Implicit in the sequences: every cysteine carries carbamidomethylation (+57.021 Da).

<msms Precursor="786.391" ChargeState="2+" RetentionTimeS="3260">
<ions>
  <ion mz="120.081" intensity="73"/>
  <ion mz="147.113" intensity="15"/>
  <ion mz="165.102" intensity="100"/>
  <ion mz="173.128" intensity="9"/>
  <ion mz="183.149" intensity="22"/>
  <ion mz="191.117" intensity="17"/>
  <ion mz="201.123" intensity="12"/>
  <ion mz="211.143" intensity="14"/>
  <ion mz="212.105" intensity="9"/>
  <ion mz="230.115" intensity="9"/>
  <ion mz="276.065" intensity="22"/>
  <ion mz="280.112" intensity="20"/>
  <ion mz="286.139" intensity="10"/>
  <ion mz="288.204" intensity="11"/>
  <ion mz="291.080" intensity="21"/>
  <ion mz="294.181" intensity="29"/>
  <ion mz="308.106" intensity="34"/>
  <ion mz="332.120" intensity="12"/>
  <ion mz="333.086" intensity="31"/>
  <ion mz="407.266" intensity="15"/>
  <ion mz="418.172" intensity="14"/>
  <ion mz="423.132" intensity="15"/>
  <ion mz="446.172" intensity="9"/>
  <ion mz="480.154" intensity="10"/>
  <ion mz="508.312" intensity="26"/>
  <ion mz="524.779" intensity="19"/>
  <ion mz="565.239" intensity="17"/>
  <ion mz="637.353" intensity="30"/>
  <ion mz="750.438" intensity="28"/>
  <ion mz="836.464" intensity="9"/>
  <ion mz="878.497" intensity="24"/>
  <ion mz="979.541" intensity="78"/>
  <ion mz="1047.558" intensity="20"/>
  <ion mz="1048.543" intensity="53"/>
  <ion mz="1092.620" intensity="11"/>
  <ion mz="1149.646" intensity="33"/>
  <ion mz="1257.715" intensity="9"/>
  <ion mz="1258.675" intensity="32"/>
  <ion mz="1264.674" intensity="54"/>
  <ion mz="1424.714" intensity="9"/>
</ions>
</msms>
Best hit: FCN(deam)GLTQIETLFK
Reliability: confident
Molecular formula: C71H110N16O22S | Protein match: Creatine kinase B-type (CKB, Q5EA61) | Organism: Bos taurus | Observed mass: 1570.767 Da | Order not shown by the fragments: none
Explained peaks:
120.081  immonium F
147.113  y(1)
212.105  internal TQ-H2O
230.115  internal TQ
276.065  internal CN(deam)
280.112  a(2)
286.139  internal N(deam)GL
294.181  y(2)
308.106  b(2)
333.086  internal CN(deam)G
407.266  y(3)
423.132  b(3)
446.172  internal CN(deam)GL
480.154  b(4)
508.312  y(4)
637.353  y(5)
750.438  y(6)
878.497  y(7)
979.541  y(8)
1092.620  y(9)
1149.646  y(10)
1264.674  y(11)
1424.714  y(12)

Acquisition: Sample origin: Bos taurus. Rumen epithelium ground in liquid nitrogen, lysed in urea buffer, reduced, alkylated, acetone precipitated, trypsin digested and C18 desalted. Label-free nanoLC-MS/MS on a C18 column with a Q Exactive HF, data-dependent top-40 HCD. The sample: strain: Holstein; material: rumen epithelium. Protein cleavage by trypsin. Fragment spectra were generated by HCD and measured on Q Exactive HF.